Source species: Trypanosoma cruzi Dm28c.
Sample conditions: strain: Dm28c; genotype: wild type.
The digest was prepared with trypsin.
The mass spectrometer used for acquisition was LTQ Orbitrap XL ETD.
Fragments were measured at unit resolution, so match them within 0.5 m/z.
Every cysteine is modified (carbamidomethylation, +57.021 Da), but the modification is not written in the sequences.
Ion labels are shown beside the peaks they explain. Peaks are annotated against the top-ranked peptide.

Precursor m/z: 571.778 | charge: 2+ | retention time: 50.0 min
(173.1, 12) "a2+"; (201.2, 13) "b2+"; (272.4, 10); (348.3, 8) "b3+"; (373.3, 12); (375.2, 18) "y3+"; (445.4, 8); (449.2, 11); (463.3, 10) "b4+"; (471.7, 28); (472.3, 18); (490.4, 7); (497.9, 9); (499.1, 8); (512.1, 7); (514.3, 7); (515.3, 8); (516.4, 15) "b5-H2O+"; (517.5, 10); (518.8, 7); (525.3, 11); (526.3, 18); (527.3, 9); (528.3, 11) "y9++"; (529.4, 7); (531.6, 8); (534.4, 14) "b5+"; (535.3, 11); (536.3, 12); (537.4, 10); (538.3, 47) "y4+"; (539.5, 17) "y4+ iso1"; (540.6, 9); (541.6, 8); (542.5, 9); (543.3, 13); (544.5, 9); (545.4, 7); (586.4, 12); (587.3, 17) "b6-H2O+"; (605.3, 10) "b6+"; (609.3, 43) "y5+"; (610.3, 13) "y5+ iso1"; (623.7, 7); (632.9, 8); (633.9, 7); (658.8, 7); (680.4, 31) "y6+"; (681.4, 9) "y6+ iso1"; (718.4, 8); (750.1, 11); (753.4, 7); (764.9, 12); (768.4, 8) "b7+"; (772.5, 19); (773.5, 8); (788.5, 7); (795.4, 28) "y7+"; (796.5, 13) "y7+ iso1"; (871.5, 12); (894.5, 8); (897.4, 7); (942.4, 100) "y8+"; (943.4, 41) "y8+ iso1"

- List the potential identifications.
  SIFDAAYAER
Estimated confidence: 0.99

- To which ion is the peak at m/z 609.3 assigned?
  m/z 609.3: y5+, the last 5 residues (AYAER), charge 1+.

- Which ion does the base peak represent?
  That peak, m/z 942.4, is y8+: the last 8 residues (FDAAYAER), charge 1+.